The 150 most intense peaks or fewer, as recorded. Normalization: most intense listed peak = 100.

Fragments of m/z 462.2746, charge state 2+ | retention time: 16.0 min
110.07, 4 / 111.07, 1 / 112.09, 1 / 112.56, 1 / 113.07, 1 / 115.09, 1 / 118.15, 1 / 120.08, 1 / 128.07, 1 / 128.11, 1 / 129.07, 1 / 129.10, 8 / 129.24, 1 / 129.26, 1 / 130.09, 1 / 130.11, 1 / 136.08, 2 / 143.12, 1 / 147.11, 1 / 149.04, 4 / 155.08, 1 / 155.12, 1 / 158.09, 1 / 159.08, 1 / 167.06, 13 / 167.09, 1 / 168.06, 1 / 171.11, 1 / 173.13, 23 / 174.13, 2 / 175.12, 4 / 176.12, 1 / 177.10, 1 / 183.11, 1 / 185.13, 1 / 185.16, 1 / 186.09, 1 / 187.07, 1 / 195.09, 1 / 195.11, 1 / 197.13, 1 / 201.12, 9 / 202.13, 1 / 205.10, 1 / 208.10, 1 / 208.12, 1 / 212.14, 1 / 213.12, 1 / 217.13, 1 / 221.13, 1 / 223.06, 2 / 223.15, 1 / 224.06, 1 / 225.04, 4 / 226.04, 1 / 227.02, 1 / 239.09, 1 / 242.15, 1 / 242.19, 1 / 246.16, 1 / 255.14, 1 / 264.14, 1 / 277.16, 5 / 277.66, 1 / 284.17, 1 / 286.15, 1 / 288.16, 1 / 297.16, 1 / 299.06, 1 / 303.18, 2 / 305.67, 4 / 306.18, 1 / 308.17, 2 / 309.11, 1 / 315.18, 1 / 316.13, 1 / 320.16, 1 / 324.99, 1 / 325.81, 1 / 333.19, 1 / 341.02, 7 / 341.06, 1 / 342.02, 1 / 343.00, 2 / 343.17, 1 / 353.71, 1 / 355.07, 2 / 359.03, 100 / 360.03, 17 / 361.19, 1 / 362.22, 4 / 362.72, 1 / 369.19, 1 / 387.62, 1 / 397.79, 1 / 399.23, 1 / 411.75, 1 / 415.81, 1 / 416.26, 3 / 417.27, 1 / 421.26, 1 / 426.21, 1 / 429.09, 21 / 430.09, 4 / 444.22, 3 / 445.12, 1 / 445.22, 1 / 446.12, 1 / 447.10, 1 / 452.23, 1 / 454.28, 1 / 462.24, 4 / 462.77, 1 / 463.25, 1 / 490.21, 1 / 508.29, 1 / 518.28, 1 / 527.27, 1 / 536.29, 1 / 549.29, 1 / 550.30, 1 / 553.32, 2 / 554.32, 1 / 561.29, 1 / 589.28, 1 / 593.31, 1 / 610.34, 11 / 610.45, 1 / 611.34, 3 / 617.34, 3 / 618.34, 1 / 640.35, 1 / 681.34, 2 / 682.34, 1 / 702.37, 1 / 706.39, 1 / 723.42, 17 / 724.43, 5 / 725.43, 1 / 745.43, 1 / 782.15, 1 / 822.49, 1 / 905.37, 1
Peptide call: TVLGHIQR
Chance of being right: 0.99
PTMs: none
Elemental formula: C40H70N14O11
Calculated mass: 922.5348 Da
Precursor mass error: -0.2 ppm
Backbone bonds with an ion: 7 of 7
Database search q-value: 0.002
Measured neutral mass: 922.535 Da
Specificity: one end was not made by the enzyme
Stretches of unproven order: none
Peak identities: 175.12 y1, 303.18 y2, 416.26 y3, 553.32 y4, 277.16 y4(2+), 610.34 y5, 305.67 y5(2+), 723.42 y6, 362.22 y6(2+), 822.49 y7, 411.75 y7(2+), 201.12 b2, 508.29 b5, 158.09 y1-17, 286.15 y2-17, 399.23 y3-17, 536.29 y4-17, 593.31 y5-17, 706.39 y6-17, 183.11 b2-18, 173.13 a2, 308.17 LGH internal, 421.26 LGHI internal, 110.07 immonium H, 112.09 immonium R-17, 111.07 immonium H M+1, 174.13 a2 M+1, 176.12 y1 M+1, 202.13 b2 M+1, 277.66 y4(2+) M+1, 306.18 y5(2+) M+1, 362.72 y6(2+) M+1, 417.27 y3 M+1, 611.34 y5 M+1, 724.43 y6 M+1, 725.43 y6 M+2

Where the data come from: The proteins underwent trypsin digestion. Fragmentation was carried out by HCD, with Q Exactive as the instrument.